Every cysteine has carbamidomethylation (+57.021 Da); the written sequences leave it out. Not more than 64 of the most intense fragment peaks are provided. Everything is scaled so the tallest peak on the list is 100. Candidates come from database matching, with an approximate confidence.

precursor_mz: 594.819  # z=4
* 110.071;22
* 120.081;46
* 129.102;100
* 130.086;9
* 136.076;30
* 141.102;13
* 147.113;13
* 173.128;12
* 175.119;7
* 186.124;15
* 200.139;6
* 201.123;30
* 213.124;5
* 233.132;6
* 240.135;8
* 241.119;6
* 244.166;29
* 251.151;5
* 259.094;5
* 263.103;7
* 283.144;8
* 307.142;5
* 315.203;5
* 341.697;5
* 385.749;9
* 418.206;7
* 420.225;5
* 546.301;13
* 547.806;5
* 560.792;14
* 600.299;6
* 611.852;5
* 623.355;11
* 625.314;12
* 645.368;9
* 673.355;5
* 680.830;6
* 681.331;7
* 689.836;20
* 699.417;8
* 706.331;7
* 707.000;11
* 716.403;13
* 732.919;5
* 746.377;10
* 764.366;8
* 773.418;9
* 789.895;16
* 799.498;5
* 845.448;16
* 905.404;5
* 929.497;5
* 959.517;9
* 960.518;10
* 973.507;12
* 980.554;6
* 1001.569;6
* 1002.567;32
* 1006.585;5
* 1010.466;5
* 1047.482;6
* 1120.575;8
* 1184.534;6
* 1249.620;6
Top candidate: not identified
Neutral mass: 2375.247 Da

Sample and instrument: The sample under study is from Borreliella burgdorferi. Recorded for this sample: run type: fraction series; strain: B31-5A4; extract: total proteome, high pH reversed-phase fractionation; fraction: fraction 4.